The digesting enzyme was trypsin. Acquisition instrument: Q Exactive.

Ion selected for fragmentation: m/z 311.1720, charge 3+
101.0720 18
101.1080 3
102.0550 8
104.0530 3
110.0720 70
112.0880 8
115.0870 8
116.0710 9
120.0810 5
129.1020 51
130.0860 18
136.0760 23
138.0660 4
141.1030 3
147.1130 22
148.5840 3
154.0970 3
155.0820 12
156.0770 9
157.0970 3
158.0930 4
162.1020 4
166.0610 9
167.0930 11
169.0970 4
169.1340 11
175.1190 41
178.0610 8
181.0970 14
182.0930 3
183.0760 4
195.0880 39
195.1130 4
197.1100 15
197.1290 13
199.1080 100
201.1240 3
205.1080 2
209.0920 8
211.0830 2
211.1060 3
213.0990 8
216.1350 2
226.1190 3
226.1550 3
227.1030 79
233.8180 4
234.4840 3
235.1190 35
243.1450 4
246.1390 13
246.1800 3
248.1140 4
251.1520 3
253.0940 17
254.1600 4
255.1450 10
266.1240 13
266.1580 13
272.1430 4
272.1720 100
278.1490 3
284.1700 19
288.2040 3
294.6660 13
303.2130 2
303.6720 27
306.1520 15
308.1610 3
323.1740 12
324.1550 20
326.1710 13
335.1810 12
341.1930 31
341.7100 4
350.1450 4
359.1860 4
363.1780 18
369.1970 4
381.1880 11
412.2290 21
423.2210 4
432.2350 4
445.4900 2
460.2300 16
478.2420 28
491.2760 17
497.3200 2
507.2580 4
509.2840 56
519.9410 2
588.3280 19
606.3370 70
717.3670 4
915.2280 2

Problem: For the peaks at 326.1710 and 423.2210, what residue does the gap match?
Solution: The gap comes to 97.0500. The residue that fits is proline (P), residue mass 97.0528.

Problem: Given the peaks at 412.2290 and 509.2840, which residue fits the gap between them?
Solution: Between the peaks lies a gap of 97.0550, matching proline (P), for which the residue mass is 97.0528.

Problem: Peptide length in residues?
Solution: The peptide has 9 residues.

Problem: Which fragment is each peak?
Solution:
ion	m/z
y1+	147.1130
y2+	284.1700
y3+	341.1930
y4+	412.2290
y5+	509.2840
y5++	255.1450
y6+	606.3370
y6++	303.6720
y8+++	278.1490
b2+	197.1290
b3+	326.1710
b4+	423.2210
y1-H2O+	129.1020
y1-NH3+	130.0860
y7-H2O+	717.3670
y7-H2O++	359.1860
b3-H2O+	308.1610
a2+	169.1340
int(PAG)	226.1190
int(AGH)	266.1240
int(PPAG)	323.1740
int(PEP)	324.1550
int(PAGH)	363.1780
int(PPAGH)	460.2300
immonium K	101.1080
immonium E	102.0550
immonium H	110.0720

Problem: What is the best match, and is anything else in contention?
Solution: VPEPPAGHK
Estimated probability: 0.99